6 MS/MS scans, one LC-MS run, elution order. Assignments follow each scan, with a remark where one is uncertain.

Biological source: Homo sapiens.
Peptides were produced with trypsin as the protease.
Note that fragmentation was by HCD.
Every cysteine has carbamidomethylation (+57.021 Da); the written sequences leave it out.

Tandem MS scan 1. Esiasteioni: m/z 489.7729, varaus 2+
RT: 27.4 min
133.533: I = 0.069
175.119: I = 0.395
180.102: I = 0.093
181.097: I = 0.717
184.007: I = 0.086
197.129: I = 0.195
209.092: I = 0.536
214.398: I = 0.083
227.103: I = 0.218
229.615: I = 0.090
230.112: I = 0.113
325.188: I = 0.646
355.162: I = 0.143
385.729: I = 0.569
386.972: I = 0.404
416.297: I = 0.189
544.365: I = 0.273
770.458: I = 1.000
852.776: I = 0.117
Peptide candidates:
  (-17.03)-QPPEQKIR | 95%
Formula: C43H71N13O13 | Residues the ladder does not order: Q1-P2, P3-E4, K6-I7
Peak annotations:
- 175.119: y1 +R
- 416.297: y3 +KI
- 544.365: y4 +Q
- 770.458: y6 +PE
- 385.729: y6++
- 209.092: b2 +(-17.03)-QP
- 181.097: a2
- 227.103: PE internal
- 355.162: PEQ internal

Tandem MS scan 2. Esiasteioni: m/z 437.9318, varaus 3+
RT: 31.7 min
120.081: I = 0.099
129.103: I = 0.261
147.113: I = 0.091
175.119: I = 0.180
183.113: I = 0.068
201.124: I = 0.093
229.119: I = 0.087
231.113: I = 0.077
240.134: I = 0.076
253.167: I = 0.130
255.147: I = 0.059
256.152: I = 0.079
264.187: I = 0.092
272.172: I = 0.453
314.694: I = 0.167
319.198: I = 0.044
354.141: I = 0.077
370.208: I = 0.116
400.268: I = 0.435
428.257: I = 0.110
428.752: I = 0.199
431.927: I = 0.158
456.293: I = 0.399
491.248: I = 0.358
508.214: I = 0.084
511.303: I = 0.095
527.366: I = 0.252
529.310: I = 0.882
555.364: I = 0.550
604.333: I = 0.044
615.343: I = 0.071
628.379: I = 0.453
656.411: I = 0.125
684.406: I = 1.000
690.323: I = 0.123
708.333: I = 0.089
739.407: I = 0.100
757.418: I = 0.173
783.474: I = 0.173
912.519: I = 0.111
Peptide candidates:
  IRVSVEVEKPR | 99%
Formula: C57H102N18O17 | Residues the ladder does not order: I1-S4
Peak annotations:
- 175.119: y1 +R
- 272.172: y2 +P
- 400.268: y3 +K
- 529.310: y4 +E
- 628.379: y5 +V
- 314.694: y5++
- 757.418: y6 +E
- 428.752: y7++ +V
- 456.293: b4
- 555.364: b5 +V
- 684.406: b6 +E
- 783.474: b7 +V
- 912.519: b8 +E
- 255.147: y2-NH3
- 511.303: y4-H2O
- 256.152: y4-H2O++
- 739.407: y6-H2O
- 370.208: y6-H2O++
- 253.167: b2-NH3
- 527.366: a5
- 656.411: a6
- 431.927: p-H2O+++
- 201.124: VE-CO internal
- 229.119: VE internal

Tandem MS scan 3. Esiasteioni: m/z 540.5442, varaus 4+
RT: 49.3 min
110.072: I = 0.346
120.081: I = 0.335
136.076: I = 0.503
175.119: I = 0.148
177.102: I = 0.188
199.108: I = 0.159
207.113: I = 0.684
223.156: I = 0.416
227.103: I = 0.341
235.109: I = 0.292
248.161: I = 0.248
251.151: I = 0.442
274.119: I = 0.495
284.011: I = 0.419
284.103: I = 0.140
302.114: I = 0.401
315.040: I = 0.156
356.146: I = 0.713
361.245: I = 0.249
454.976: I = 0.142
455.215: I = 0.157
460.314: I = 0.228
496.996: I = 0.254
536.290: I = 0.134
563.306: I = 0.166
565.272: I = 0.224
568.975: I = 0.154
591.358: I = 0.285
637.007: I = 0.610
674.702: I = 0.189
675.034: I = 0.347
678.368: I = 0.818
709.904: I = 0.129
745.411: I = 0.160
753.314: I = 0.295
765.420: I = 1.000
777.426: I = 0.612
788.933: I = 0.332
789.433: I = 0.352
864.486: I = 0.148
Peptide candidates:
  HLGFQSAEEALRGLYGRVR | 90%
Formula: C95H151N31O27 | Residues the ladder does not order: G3-F4, E8-V18
Peak annotations:
- 175.119: y1 +R
- 709.904: y12++
- 745.411: y13++ +A
- 788.933: y14++ +S
- 568.975: y15+++ +Q
- 637.007: y17+++ +GF
- 674.702: y18+++ +L
- 251.151: b2 +HL
- 223.156: a2
- 536.290: p-NH3++++
- 110.072: immonium H
- 120.081: immonium F
- 136.076: immonium Y
- 675.034: y18+++ M+1
- 789.433: y14++ M+1

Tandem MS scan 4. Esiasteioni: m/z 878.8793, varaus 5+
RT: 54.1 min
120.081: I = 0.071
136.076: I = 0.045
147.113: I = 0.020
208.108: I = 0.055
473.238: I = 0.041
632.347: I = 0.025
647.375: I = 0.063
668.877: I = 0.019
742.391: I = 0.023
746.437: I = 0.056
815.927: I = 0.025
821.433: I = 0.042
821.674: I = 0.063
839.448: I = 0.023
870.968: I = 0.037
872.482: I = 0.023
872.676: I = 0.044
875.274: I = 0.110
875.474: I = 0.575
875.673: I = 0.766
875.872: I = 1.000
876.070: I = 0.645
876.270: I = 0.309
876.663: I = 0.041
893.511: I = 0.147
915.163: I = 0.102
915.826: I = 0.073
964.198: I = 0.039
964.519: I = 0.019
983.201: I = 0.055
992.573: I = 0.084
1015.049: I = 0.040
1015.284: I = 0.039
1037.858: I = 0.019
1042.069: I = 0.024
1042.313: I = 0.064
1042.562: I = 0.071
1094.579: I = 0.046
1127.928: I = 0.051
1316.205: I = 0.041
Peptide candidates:
  QPPEQKIRVSVEVEKPREELFQLFGYGDVVFVSKDVAK | 60%
Peak annotations:
- 147.113: y1 +K
- 647.375: y6
- 746.437: y7 +V
- 893.511: y8 +F
- 992.573: y9 +V
- 632.347: y12++ +GDV
- 742.391: y14++ +GY
- 815.927: y15++ +F
- 872.482: y16++ +L
- 208.108: b2-H2O
- 875.274: p-H2O^5
- 875.474: p-NH3^5
- 120.081: immonium F
- 136.076: immonium Y
- 875.673: p-NH3^5 M+1
- 875.872: p-NH3^5 M+2
- 876.070: p-NH3^5 M+3

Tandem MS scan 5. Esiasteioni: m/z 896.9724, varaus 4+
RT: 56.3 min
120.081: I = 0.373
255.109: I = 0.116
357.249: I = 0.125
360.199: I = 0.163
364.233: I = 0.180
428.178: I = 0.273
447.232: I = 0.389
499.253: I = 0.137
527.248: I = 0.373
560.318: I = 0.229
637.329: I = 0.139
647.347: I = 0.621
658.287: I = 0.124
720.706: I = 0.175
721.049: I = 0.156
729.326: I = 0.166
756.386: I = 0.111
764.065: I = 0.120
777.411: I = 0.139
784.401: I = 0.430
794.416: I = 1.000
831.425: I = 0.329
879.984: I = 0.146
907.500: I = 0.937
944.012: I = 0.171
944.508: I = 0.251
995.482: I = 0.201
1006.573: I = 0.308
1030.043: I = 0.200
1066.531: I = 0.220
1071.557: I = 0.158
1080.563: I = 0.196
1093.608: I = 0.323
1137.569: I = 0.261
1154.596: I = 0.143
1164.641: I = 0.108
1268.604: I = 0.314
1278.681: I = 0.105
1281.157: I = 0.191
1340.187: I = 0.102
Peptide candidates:
  LLHSDAFPPPRVVDTLGAGDTFNASVIFSLSQGR | 99%
Formula: C161H250N44O49 | Residues the ladder does not order: L1-H3, S4-A6, P8-L16, G17-A18, G19-D20, Q32-R34
Peak annotations:
- 360.199: y3 +QGR
- 447.232: y4 +S
- 560.318: y5 +L
- 647.347: y6 +S
- 794.416: y7 +F
- 907.500: y8 +I
- 1006.573: y9 +V
- 1093.608: y10 +S
- 1164.641: y11 +A
- 1278.681: y12 +N
- 364.233: b3 +LLH
- 637.329: b6 +SDA
- 784.401: b7 +F
- 879.984: b16++
- 944.012: b18++ +GA
- 1030.043: b20++ +GD
- 1080.563: b21++ +T
- 720.706: b21+++
- 831.425: b24+++ +FNA
- 1071.557: b21-H2O++
- 1281.157: b25-H2O++
- 120.081: immonium F
- 944.508: b18++ M+1

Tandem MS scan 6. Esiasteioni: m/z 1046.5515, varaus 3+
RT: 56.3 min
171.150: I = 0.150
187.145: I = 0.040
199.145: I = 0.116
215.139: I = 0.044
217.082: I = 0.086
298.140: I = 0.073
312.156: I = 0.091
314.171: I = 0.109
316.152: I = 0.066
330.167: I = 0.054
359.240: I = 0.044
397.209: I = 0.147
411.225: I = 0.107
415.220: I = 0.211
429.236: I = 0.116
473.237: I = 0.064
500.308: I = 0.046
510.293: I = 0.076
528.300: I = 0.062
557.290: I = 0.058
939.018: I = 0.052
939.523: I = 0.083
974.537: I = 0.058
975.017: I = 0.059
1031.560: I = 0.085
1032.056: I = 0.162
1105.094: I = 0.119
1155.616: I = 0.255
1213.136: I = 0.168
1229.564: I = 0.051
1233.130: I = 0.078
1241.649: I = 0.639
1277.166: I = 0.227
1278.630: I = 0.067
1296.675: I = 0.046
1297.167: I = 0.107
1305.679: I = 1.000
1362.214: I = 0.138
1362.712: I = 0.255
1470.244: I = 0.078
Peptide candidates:
  VVDTLGAGDTFNASVIFSLSQGRSVQEALR | 90%
Formula: C136H221N39O46 | Residues the ladder does not order: S14-E27, A28-R30
Peak annotations:
- 359.240: y3 +ALR
- 939.018: y17++
- 974.537: y18++ +A
- 1031.560: y19++ +N
- 1105.094: y20++ +F
- 1155.616: y21++ +T
- 1213.136: y22++ +D
- 1241.649: y23++ +G
- 1277.166: y24++ +A
- 1305.679: y25++ +G
- 1362.214: y26++ +L
- 1470.244: y28++ +DT
- 199.145: b2 +VV
- 314.171: b3 +D
- 415.220: b4 +T
- 528.300: b5 +L
- 1233.130: y23-NH3++
- 1296.675: y25-H2O++
- 1297.167: y25-NH3++
- 397.209: b4-H2O
- 510.293: b5-H2O
- 171.150: a2
- 500.308: a5
- 187.145: TL-CO internal
- 215.139: TL internal
- 217.082: DT internal
- 298.140: VDT-H2O internal
- 312.156: DTL-H2O internal
- 316.152: VDT internal
- 330.167: DTL internal
- 429.236: VDTL internal
- 939.523: y17++ M+1
- 1032.056: y19++ M+1
- 1362.712: y26++ M+1